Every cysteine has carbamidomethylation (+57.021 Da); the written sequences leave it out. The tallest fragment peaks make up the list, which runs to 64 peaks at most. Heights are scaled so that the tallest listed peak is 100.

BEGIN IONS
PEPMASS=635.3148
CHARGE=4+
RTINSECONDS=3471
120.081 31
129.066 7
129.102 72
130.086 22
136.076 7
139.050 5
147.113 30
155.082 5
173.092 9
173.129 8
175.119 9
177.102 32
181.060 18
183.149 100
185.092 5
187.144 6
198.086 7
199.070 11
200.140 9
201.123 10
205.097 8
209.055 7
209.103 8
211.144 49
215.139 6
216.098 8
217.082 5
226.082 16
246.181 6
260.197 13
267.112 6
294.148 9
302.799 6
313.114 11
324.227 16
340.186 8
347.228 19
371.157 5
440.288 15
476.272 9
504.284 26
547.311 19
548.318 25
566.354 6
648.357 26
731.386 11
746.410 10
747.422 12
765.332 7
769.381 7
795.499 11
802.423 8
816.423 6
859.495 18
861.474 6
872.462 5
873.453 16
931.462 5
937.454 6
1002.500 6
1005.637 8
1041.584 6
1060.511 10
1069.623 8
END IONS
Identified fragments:
| m/z | ion |
|---|---|
| 147.113 | y1 |
| 260.197 | y2 |
| 347.228 | y3 |
| 476.272 | y4 |
| 547.311 | y5 |
| 648.357 | y6 |
| 747.422 | y7 |
| 861.474 | y8 |
| 129.102 | y1-H2O |
| 130.086 | y1-NH3 |
| 226.082 | b2-H2O |
| 313.114 | b3-H2O |
| 216.098 | a2 |
Rank 1: ENSQEAHEAIRPSDINVTAESLK, 0.90
Elemental formula: C105H172N32O41
Precursor mass error: -2.2 ppm
Explained intensity: 29%
Cleavages seen: 8 of 22
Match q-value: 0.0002
Protein: DNA topoisomerase 1 (topA, B4EW25)
Species: Proteus mirabilis
Measured neutral mass: 2537.230 Da

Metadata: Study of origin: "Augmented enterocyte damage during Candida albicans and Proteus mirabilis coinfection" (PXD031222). Species listed for the study: Candida albicans and Proteus mirabilis HI4320. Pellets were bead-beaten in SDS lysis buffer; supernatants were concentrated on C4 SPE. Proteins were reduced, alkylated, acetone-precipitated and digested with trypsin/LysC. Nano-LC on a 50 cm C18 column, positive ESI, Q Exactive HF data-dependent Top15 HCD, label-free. Conditions of this sample: strain: HI4320; medium: KBM cell culture medium; treatment: none (unconditioned medium); time: 5 h. The digest was prepared with trypsin. Analysis was carried out on Q Exactive HF.